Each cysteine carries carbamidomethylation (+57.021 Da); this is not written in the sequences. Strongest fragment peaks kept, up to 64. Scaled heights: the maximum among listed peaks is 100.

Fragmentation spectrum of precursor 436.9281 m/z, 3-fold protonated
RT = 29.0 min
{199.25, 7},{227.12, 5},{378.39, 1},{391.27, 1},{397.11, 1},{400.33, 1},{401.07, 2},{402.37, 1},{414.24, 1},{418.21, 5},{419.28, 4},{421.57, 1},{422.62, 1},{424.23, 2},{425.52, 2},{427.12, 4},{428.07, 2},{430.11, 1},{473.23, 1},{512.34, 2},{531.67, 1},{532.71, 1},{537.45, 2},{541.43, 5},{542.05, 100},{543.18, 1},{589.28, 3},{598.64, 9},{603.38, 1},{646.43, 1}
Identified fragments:
  199.25 a2
  227.12 b2
  424.23 b4-H2O
  542.05 y9++
  589.28 y10-H2O++
  598.64 y10++
Suggested sequence: LISQQKVFFAK, 90%
Mods: none
Elemental formula: C63H101N15O15
Precursor error: +1.8 ppm
Intensity explained: 74%
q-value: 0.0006
From protein: T-complex protein 1 subunit eta (Cct7, P80313)
Residues: 167-177

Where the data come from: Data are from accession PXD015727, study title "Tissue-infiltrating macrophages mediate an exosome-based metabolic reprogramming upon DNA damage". The sample was sourced from Mus musculus. Recorded for this sample: run type: fraction series; material: bone marrow-derived macrophage conditioned medium; medium: serum-free medium; time: 24 hours culture; extract: SDS-PAGE gel slices, in-gel trypsin digest. Digestion of the proteins employed trypsin. The mass spectrometer used for acquisition was LTQ Orbitrap. MS2 resolution: low (0.5 m/z tolerance).